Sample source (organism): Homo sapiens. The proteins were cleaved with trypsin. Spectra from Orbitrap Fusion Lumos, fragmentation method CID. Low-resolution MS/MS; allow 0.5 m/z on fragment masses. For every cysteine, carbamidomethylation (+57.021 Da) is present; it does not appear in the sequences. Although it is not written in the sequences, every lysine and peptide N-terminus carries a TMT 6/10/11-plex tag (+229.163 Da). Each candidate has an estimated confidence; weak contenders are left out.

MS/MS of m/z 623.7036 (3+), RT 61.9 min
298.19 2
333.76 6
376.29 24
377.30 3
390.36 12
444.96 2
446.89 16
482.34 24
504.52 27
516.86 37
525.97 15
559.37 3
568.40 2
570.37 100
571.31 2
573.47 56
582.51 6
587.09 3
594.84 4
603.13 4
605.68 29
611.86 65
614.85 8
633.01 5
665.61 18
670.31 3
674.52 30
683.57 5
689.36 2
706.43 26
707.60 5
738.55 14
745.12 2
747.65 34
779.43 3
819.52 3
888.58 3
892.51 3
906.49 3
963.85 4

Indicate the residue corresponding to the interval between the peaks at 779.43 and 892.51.
The peaks are 113.08 apart, matching leucine or isoleucine (L/I) with residue mass 113.08.

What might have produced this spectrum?
NHNALLASLTTQK
Probability correct: 0.99
Next best: none

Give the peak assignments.
333.76 b4²⁺, 376.29 y1, 377.30 y1+i, 390.36 b5²⁺, 446.89 b6²⁺, 482.34 b7²⁺, 504.52 y2, 516.86 b8-H2O²⁺, 525.97 b8²⁺, 573.47 b9-H2O²⁺, 582.51 b9²⁺, 605.68 y3, 633.01 b10²⁺, 674.52 b11-H2O²⁺, 683.57 b11²⁺, 706.43 y4, 707.60 y4+i, 738.55 b12-H2O²⁺, 747.65 b12²⁺, 779.43 b5, 819.52 y5, 888.58 y6-H2O, 892.51 b6, 906.49 y6

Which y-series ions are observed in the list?
y1, y2, y3, y4, y5 and y6.

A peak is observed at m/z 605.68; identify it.
The peak at m/z 605.68 is y3: the last 3 residues (TQK), charge 1+.